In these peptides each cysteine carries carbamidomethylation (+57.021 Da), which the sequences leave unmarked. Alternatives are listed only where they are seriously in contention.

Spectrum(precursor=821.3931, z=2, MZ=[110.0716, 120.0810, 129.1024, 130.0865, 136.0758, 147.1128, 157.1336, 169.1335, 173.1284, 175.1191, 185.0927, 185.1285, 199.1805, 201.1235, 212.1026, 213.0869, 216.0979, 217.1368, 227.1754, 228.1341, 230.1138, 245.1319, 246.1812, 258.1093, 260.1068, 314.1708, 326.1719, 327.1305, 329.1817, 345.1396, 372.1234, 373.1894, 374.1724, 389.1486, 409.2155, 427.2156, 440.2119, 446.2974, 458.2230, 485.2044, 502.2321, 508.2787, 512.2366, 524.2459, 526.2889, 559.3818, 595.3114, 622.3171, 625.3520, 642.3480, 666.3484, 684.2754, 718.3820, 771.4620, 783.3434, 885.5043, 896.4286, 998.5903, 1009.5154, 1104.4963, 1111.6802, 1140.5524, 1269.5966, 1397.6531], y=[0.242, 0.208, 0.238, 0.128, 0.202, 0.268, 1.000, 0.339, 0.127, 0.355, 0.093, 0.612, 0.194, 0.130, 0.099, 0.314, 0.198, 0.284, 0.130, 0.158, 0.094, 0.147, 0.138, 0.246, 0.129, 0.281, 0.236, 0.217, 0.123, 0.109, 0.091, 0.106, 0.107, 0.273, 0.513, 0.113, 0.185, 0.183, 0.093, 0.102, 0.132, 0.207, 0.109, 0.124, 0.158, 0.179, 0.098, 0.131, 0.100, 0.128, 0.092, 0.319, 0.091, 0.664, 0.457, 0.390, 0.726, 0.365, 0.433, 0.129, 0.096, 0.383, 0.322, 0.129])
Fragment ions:
mz,ion
175.12,y1
409.22,y3
524.25,y4
684.28,y5
783.34,y6
896.43,y7
1009.52,y8
1140.55,y9
1269.60,y10
1397.65,y11
245.13,b2
373.19,b3
502.23,b4
485.20,b4-NH3
217.14,a2
374.17,EMI internal
389.15,MQE internal
136.08,immonium Y
Hits:
1. LMQEMILVCDAYR	99%
PTMs: only the fixed ones
Molecular formula: C70H116N18O21S3
Precursor error: -0.5 ppm
Explained intensity: 35%
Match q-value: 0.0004

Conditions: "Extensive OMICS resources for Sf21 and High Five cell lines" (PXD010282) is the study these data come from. The study covers Spodoptera frugiperda and Trichoplusia ni. Proteins were proteolysed with trypsin. Peaks come from MaxQuant's processed lists, in which most multiply charged fragments are given as 1+.